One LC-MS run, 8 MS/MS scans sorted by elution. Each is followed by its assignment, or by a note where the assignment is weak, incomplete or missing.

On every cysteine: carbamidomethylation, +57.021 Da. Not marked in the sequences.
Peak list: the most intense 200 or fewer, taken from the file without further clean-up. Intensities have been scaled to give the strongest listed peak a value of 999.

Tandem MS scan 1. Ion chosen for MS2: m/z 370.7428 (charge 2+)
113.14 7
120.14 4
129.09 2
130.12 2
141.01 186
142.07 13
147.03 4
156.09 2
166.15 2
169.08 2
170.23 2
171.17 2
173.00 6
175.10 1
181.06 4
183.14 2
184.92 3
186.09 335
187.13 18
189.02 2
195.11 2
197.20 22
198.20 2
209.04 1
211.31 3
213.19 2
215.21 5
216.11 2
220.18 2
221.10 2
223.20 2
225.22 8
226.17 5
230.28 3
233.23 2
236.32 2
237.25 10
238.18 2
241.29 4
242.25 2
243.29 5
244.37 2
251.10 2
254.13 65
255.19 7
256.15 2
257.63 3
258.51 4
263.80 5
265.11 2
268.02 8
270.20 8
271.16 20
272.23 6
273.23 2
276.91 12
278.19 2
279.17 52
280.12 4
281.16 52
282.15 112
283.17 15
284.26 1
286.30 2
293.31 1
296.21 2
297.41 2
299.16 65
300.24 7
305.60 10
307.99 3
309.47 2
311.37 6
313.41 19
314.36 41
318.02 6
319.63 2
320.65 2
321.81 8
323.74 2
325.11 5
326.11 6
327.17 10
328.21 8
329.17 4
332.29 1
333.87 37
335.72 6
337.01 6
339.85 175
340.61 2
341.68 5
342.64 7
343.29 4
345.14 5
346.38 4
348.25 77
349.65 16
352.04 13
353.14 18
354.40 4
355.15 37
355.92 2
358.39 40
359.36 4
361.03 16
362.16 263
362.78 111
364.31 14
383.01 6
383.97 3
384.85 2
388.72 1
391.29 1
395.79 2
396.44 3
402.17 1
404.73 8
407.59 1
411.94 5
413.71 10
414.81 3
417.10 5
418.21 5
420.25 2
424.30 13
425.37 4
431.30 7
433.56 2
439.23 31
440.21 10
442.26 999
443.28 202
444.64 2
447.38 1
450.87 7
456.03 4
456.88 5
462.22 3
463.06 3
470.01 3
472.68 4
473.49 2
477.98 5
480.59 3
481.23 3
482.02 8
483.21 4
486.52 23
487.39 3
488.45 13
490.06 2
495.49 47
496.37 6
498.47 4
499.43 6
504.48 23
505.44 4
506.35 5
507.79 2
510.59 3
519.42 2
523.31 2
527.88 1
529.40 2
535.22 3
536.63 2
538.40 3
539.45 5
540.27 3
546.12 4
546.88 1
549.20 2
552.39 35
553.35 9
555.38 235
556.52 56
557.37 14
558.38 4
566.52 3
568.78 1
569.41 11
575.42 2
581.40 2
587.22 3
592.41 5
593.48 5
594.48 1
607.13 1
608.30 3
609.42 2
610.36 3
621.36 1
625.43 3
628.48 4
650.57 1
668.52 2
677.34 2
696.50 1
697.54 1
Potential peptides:
#1 GKLLPGR - 0.60
Fragment matches:
442.26 → y4
555.38 → y5
186.09 → b2
299.16 → b3
281.16 → b3-H2O
282.15 → b3-NH3
443.28 → y4 isotope
556.52 → y5 isotope

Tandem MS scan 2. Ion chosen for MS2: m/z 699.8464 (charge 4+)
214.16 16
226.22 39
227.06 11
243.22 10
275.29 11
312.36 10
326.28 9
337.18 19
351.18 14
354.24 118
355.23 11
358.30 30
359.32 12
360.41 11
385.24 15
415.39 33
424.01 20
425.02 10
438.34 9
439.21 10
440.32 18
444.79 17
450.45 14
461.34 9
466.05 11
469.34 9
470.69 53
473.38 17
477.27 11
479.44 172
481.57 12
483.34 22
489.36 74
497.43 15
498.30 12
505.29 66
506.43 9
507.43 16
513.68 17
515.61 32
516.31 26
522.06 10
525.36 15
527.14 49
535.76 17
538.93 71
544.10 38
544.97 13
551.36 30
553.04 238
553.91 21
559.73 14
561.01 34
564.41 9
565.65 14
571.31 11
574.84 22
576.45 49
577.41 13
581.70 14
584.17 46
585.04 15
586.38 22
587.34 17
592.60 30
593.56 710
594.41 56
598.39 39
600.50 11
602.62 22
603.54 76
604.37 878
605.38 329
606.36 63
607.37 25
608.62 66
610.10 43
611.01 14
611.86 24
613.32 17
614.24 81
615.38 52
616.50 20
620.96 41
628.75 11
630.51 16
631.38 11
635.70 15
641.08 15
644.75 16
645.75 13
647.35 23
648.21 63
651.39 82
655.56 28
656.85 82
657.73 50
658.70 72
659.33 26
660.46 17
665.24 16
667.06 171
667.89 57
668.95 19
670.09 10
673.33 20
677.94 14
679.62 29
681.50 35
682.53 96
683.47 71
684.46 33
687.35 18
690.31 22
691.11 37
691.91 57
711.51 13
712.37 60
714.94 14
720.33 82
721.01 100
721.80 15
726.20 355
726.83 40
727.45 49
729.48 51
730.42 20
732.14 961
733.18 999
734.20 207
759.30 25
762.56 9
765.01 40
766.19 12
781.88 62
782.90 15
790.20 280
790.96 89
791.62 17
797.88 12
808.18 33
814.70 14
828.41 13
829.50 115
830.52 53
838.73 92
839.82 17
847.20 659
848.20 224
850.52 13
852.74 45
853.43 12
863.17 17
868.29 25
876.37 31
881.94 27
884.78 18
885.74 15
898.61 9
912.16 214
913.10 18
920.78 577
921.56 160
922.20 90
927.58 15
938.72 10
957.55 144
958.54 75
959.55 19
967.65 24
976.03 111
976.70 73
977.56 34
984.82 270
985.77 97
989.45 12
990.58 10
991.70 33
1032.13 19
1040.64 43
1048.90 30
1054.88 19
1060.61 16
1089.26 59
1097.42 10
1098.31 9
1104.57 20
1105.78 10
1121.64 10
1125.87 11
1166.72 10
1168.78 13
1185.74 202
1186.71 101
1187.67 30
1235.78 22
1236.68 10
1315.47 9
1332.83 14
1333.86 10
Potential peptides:
#1 HGYFVPQQFNNPSNPEIHRQTTGK - 0.99
Modified residues: none
Theoretical neutral mass: 2795.3528 Da
Mass error: +1.3 ppm
Explained intensity: 47%
Backbone bonds with an ion: 8 of 23
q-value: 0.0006
Order not fixed by the main ion series: H1-Y3, P6-Q7, P12-K24
Fragment matches:
733.18 → y13 2+
790.20 → y14 2+
847.20 → y15 2+
920.78 → y16 2+
614.24 → y16 3+
984.82 → y17 2+
656.85 → y17 3+
732.14 → y19 3+
358.30 → b3
505.29 → b4
604.37 → b5
829.50 → b7
957.55 → b8
479.44 → b8 2+
1104.57 → b9
553.04 → b9 2+
667.06 → b11 2+
516.31 → y5-H2O
586.38 → b5-H2O
506.43 → b4 isotope
605.38 → b5 isotope
830.52 → b7 isotope
958.54 → b8 isotope

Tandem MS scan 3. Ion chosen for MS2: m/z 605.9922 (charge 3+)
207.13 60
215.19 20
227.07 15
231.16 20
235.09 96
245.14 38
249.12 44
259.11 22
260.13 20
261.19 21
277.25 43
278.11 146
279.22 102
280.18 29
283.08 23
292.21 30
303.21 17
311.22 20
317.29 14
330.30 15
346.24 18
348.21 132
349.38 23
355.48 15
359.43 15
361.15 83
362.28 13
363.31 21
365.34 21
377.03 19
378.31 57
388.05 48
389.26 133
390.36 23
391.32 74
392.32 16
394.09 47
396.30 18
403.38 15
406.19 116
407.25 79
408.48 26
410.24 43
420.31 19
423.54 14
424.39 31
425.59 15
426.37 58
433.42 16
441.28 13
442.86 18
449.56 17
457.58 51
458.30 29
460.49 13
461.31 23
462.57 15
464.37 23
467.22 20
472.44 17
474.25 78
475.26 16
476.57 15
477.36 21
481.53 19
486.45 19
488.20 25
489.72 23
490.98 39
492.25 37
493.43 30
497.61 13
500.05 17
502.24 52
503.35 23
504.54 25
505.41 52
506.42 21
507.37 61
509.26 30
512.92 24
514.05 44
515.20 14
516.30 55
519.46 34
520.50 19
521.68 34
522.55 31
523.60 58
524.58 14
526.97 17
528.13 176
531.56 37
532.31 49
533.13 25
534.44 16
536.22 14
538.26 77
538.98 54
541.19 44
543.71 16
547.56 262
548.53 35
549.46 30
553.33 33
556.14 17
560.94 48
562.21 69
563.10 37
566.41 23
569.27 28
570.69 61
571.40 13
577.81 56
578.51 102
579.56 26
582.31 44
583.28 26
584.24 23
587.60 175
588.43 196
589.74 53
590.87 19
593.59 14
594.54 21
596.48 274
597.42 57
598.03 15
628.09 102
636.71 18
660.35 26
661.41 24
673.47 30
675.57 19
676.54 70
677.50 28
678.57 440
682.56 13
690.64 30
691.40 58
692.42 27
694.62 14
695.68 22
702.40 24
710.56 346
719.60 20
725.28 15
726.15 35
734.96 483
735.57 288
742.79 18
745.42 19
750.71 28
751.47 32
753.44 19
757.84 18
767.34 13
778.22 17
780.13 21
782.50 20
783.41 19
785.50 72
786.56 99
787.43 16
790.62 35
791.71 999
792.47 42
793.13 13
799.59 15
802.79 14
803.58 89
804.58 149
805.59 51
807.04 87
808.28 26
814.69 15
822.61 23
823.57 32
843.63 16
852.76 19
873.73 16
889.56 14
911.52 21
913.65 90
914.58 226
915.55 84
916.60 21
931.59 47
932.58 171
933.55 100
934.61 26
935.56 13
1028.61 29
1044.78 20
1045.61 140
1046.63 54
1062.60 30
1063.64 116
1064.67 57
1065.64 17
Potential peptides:
#1 AYIITNNHVVEGASSLK - 0.99
Modified residues: none
Theoretical neutral mass: 1814.9527 Da
Mass error: +1.2 ppm
Explained intensity: 26%
Backbone bonds with an ion: 5 of 16
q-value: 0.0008
Order not fixed by the main ion series: A1-Y2, T5-V10, E11-S14, S15-K17
Fragment matches:
691.40 → y7
678.57 → y13 2+
734.96 → y14 2+
791.71 → y15 2+
528.13 → y15 3+
235.09 → b2
348.21 → b3
461.31 → b4
735.57 → b14 2+
628.09 → y12 2+ or b11 2+
692.42 → y7 isotope

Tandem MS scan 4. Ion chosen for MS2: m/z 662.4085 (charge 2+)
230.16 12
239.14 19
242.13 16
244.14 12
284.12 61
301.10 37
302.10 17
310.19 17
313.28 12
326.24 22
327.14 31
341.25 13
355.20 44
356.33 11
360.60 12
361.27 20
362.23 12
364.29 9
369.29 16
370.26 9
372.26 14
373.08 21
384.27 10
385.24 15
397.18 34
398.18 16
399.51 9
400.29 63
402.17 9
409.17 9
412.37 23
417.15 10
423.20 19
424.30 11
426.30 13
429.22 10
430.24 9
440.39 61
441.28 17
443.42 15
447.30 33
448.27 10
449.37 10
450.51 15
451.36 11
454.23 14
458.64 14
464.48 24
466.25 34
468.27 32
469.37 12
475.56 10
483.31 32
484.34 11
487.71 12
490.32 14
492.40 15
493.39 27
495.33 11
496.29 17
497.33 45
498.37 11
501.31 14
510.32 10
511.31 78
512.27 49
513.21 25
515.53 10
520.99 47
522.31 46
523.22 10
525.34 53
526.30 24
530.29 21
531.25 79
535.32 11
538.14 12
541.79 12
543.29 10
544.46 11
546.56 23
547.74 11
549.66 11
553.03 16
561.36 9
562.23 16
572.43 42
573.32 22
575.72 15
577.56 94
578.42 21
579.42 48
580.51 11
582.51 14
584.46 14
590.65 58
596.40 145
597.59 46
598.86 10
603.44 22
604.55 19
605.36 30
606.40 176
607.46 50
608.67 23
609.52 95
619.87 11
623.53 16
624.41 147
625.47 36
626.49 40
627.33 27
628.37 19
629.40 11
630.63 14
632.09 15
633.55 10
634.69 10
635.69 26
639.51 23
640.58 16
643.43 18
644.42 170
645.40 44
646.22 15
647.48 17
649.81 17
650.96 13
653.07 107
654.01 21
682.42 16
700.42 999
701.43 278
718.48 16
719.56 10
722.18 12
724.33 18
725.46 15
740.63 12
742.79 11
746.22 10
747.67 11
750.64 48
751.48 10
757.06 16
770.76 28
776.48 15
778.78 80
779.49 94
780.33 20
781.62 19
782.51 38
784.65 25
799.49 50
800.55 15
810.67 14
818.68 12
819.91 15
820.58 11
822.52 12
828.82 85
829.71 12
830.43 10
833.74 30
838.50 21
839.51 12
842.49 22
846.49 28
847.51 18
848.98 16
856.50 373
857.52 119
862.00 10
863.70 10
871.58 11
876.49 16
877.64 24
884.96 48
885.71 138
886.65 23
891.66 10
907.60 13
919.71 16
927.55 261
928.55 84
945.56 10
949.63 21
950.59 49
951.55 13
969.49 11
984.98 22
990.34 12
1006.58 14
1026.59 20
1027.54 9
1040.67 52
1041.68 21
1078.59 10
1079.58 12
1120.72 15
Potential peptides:
#1 GILLAGVPGVSRGK - 0.99
Modified residues: none
Theoretical neutral mass: 1322.8034 Da
Mass error: -0.7 ppm
Explained intensity: 46%
Backbone bonds with an ion: 8 of 13
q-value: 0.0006
Order not fixed by the main ion series: G1-I2, G9-V10, S11-K14
Fragment matches:
447.30 → y4
603.44 → y6
700.42 → y7
799.49 → y8
856.50 → y9
927.55 → y10
1040.67 → y11
577.56 → y12 2+
284.12 → b3
468.27 → b5
525.34 → b6
624.41 → b7
877.64 → b10
838.50 → y9-H2O
606.40 → b7-H2O
440.39 → a5
497.33 → a6
596.40 → a7
448.27 → y4 isotope
469.37 → b5 isotope
526.30 → b6 isotope
607.46 → b7-H2O isotope
625.47 → b7 isotope
701.43 → y7 isotope
800.55 → y8 isotope
839.51 → y9-H2O isotope
857.52 → y9 isotope
928.55 → y10 isotope
1041.68 → y11 isotope

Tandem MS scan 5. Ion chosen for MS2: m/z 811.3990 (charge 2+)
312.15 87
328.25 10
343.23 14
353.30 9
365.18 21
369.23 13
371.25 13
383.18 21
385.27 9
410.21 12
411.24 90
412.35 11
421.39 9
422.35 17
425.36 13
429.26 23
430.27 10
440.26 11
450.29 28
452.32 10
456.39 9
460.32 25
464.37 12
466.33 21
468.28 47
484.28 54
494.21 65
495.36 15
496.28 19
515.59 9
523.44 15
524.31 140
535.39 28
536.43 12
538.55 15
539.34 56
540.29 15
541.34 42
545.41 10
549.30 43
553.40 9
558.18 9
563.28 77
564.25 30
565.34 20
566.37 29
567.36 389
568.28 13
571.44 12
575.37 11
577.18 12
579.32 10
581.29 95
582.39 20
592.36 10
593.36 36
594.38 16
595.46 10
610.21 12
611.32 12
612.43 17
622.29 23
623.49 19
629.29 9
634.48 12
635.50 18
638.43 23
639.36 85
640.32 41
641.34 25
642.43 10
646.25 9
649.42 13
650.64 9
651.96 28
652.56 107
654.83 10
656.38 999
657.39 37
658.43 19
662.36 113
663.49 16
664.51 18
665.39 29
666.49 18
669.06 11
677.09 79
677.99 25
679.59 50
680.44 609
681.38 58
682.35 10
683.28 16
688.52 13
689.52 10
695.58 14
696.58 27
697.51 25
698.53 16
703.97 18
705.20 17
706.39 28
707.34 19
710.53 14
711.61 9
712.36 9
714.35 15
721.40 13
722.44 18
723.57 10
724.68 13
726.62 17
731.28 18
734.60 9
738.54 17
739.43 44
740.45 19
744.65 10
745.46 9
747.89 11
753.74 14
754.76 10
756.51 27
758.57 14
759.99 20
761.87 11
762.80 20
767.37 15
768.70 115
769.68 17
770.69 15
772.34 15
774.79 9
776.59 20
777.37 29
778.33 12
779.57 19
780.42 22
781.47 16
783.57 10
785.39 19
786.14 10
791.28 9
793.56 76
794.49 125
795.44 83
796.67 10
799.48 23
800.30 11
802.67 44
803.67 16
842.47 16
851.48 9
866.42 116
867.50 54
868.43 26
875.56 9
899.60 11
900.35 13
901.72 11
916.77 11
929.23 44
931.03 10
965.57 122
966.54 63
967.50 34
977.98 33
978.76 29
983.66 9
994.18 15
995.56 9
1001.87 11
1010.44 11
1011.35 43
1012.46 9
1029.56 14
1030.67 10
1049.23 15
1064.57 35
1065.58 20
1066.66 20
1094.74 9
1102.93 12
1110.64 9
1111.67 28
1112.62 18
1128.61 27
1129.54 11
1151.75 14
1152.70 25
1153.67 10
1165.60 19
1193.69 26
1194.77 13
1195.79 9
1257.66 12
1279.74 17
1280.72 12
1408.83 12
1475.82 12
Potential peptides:
#1 VNENTVVCIVEAM[Oxidation]K - 0.90
Modified residues: oxidation on M13
Theoretical neutral mass: 1620.7851 Da
Mass error: -1.0 ppm
Explained intensity: 13%
Backbone bonds with an ion: 7 of 13
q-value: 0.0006
Order not fixed by the main ion series: V1-T5, A12-K14
Fragment matches:
365.18 → y3
494.21 → y4
593.36 → y5
706.39 → y6
866.42 → y7
965.57 → y8
1064.57 → y9
756.51 → b7
1128.61 → b10
541.34 → b5-NH3
639.36 → b6-H2O
739.43 → b7-NH3
1111.67 → b10-NH3
429.26 → a4
495.36 → y4 isotope
594.38 → y5 isotope
740.45 → b7-NH3 isotope
867.50 → y7 isotope
966.54 → y8 isotope
1065.58 → y9 isotope
1112.62 → b10-NH3 isotope
1129.54 → b10 isotope

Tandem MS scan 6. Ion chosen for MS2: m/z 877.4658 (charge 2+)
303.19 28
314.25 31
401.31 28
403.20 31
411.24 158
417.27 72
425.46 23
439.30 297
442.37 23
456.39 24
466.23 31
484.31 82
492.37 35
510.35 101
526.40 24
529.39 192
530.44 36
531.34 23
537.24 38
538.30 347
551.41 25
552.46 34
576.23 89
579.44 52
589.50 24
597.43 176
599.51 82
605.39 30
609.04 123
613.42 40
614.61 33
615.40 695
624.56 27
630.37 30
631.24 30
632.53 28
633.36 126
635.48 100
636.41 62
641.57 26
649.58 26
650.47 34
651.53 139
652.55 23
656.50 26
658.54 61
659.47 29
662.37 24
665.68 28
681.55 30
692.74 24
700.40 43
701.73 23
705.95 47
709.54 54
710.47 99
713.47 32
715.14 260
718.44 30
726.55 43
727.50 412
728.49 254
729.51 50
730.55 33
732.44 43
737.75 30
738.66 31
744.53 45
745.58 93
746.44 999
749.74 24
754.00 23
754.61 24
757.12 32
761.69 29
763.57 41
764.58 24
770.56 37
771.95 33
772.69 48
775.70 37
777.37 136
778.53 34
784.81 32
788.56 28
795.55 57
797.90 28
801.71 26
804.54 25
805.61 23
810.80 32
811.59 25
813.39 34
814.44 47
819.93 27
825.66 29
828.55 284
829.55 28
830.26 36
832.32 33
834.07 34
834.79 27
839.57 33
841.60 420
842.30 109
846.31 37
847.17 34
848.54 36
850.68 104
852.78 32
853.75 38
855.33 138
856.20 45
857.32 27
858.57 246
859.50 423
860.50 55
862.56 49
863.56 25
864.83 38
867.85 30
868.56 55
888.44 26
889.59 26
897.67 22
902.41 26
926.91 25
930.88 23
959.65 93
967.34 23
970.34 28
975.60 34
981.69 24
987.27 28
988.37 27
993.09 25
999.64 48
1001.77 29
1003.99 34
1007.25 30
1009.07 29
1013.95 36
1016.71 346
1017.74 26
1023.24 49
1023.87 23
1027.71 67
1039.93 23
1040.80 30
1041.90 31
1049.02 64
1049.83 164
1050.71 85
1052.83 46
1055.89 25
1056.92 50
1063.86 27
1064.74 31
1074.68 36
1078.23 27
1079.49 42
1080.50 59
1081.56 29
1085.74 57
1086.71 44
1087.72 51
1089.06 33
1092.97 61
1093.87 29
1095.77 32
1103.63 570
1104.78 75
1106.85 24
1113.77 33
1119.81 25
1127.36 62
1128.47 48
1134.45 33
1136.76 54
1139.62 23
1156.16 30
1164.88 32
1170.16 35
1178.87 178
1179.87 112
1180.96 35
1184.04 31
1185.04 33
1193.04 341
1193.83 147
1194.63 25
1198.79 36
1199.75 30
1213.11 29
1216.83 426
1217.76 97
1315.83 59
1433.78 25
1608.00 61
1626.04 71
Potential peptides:
#1 [Gln->pyro-Glu]-QVDLVLSGMTPTPERK - 0.90
Modified residues: cyclisation to pyroglutamate on the N-terminus
Theoretical neutral mass: 1752.9080 Da
Mass error: +5.1 ppm
Explained intensity: 31%
Backbone bonds with an ion: 10 of 15
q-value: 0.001
Order not fixed by the main ion series: Q1-D3, P13-K16
Fragment matches:
529.39 → y4
630.37 → y5
727.50 → y6
828.55 → y7
959.65 → y8
1016.71 → y9
1103.63 → y10
1216.83 → y11
609.04 → y11 2+
1315.83 → y12
715.14 → y13 2+
439.30 → b4
538.30 → b5
651.53 → b6
795.55 → b8
633.36 → b6-H2O
1433.78 → b14-H2O
411.24 → a4
510.35 → a5
710.47 → a7 or y6-NH3
530.44 → y4 isotope
652.55 → b6 isotope
728.49 → y6 isotope
829.55 → y7 isotope
1017.74 → y9 isotope
1104.78 → y10 isotope
1217.76 → y11 isotope

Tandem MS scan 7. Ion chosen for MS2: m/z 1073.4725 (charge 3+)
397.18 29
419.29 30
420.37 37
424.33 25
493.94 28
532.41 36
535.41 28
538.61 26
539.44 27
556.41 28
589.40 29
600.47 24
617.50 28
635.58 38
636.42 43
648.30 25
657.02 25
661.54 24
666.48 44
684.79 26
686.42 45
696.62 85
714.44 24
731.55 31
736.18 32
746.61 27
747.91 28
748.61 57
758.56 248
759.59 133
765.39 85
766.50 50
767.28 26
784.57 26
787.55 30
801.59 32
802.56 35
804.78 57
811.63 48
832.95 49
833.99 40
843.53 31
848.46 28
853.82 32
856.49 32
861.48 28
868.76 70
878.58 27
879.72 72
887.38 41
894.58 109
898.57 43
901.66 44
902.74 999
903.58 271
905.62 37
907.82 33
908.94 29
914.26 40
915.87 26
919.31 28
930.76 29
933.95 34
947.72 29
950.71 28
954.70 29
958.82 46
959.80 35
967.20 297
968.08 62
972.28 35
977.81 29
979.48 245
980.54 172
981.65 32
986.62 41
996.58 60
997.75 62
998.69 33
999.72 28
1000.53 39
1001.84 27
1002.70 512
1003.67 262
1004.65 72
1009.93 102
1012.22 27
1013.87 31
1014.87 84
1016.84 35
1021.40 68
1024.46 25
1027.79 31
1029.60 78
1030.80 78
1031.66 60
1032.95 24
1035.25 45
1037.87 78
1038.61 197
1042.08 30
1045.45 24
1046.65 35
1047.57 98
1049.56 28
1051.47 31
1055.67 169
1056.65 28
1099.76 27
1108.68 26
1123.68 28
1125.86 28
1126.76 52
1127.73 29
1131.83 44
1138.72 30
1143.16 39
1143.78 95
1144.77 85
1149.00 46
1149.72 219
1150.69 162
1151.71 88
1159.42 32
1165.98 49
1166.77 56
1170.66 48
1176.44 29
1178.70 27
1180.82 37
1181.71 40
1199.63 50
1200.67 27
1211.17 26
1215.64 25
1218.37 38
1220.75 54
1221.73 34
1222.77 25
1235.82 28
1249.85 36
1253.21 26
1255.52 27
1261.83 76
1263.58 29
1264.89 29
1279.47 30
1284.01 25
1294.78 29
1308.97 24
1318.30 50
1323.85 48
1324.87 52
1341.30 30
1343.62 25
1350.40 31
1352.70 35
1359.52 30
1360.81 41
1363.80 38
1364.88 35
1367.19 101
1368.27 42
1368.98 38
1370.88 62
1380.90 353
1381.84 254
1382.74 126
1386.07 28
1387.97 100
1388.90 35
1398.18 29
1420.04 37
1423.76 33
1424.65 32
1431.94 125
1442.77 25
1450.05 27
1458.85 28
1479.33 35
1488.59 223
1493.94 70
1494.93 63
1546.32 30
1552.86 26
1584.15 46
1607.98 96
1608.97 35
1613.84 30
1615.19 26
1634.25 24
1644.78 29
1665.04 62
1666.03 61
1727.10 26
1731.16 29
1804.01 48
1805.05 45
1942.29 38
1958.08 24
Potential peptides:
#1 TADDISFESVDGGEEELYDDYGDPIEIPK - 0.90
Modified residues: none
Theoretical neutral mass: 3217.3987 Da
Mass error: -0.9 ppm
Explained intensity: 7%
Backbone bonds with an ion: 5 of 28
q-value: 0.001
Order not fixed by the main ion series: T1-Y18, D19-D23, P24-I25, P28-K29
Fragment matches:
696.62 → y6
979.48 → b18 2+
1367.19 → b25 2+
1431.94 → b26 2+
1488.59 → b27 2+
1047.57 → b10-H2O

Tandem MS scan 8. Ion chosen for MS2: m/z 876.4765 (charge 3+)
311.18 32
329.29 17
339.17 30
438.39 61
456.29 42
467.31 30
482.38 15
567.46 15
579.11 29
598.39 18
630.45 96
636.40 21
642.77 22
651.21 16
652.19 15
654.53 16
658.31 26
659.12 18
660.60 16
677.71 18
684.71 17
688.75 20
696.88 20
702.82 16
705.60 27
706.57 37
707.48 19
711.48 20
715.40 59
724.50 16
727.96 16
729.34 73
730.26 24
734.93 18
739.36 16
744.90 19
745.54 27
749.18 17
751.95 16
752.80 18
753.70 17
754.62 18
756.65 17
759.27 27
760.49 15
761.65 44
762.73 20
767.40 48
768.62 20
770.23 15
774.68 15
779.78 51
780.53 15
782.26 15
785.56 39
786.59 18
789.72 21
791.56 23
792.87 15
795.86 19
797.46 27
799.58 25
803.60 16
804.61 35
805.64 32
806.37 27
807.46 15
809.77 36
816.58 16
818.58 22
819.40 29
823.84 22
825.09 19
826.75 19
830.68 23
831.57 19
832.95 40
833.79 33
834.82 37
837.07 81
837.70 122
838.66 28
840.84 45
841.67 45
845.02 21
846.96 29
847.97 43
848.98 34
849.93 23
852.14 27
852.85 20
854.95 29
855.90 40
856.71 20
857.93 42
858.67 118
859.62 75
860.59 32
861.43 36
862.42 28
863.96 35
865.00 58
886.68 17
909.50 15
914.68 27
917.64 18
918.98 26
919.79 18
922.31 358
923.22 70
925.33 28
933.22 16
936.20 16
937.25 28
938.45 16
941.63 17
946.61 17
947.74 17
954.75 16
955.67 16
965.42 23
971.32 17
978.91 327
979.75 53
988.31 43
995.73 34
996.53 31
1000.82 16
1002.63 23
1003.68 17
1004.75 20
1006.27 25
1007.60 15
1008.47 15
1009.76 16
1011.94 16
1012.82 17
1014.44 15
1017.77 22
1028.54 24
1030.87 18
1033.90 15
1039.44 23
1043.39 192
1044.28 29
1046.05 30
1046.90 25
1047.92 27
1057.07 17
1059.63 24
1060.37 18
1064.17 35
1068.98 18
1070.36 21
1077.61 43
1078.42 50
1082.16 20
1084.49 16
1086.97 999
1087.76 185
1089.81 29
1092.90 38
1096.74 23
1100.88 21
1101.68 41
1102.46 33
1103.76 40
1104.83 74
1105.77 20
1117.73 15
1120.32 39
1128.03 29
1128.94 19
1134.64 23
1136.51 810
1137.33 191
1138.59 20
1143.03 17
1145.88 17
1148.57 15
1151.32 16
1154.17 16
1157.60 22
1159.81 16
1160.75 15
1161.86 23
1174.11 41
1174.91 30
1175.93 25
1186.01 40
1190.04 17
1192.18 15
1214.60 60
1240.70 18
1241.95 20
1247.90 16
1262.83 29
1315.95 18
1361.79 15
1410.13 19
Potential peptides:
#1 EAGVVSEIVADEIGVAAMLLGAGRATK - 0.90
Modified residues: none
Theoretical neutral mass: 2626.4000 Da
Mass error: +2.9 ppm
Explained intensity: 34%
Backbone bonds with an ion: 6 of 26
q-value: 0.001
Order not fixed by the main ion series: E1-V4, V9-A10, D11-K27
Fragment matches:
837.07 → y17 2+
922.31 → y19 2+
978.91 → y20 2+
1043.39 → y21 2+
1086.97 → y22 2+
1136.51 → y23 2+
456.29 → b5

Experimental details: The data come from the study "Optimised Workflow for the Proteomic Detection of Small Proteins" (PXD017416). The sample analysed here came from Bacillus subtilis subsp. subtilis str. 168. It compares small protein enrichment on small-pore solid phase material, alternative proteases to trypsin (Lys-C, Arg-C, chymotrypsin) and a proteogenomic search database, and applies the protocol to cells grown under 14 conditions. Sample details: strain: 168 trp+; material: cells (intracellular proteins); extract: Lys-C digest; method: LTQ Orbitrap Elite, CID. For digestion, trypsin was used. Fragmentation | CID. Low-resolution MS/MS; allow 0.5 m/z on fragment masses.